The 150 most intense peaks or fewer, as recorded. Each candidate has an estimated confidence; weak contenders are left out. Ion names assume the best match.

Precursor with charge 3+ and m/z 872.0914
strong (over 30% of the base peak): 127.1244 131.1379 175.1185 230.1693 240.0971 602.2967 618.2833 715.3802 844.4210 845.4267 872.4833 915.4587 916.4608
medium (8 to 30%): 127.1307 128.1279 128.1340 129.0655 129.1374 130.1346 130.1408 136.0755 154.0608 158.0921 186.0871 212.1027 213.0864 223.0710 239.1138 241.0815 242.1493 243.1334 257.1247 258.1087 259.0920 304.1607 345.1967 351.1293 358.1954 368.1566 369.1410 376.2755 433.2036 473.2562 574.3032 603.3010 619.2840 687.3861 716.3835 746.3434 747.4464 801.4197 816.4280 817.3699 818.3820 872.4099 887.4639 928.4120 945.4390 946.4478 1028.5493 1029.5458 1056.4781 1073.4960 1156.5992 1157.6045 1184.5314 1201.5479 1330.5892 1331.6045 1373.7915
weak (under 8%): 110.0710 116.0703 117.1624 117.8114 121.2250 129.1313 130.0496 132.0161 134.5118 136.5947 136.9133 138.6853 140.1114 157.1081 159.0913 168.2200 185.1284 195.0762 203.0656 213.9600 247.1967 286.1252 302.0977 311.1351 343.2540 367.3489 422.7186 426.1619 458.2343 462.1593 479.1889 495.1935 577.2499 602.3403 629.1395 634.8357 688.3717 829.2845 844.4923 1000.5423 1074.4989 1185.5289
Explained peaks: 175.1185 y1; 304.1607 y2; 433.2036 y3; 618.2833 y5; 746.3434 y6; 817.3699 y7; 945.4390 y8; 1073.4960 y9; 1201.5479 y10; 1330.5892 y11; 345.1967 b1; 473.2562 b2; 602.2967 b3; 715.3802 b4; 844.4210 b5; 915.4587 b6; 1028.5493 b7; 1156.5992 b8; 157.1081 y1-H2O; 158.0921 y1-NH3; 928.4120 y8-NH3; 1056.4781 y9-NH3; 1184.5314 y10-NH3; 574.3032 a3; 687.3861 a4; 816.4280 a5; 887.4639 a6; 1000.5423 a7; 185.1284 AL internal; 186.0871 QG internal; 240.0971 QE-H2O internal; 241.0815 EE-H2O internal; 242.1493 LQ internal; 243.1334 EL internal; 257.1247 QQ internal; 258.1087 QE internal; 259.0920 EE internal; 230.1693 whole tag; 127.1244 reporter; 127.1307 reporter; 128.1279 reporter; 128.1340 reporter; 129.1313 reporter; 129.1374 reporter; 130.1346 reporter; 130.1408 reporter; 131.1379 reporter; 603.3010 b3 isotope; 619.2840 y5 isotope; 716.3835 b4 isotope; 845.4267 b5 isotope; 916.4608 b6 isotope; 946.4478 y8 isotope; 1029.5458 b7 isotope; 1074.4989 y9 isotope; 1157.6045 b8 isotope; 1185.5289 y10-NH3 isotope
Putative peptide: (tmt)-DQELEALQQEQQQAQGQEER (prob. 99%)
Chemical formula: C103[13C]4H173N32[15N]O43
Calculated monoisotopic mass: 2613.2470 Da
Matched intensity: 73%
Bond coverage: 18 of 19
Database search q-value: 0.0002
Species: Homo sapiens
Residues whose order the peaks leave open: G16-Q17

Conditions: This sample is of Homo sapiens origin. Sample conditions: strain: MIA PaCa-2; material: cells. Proteins were proteolysed with trypsin. Acquired on Q Exactive.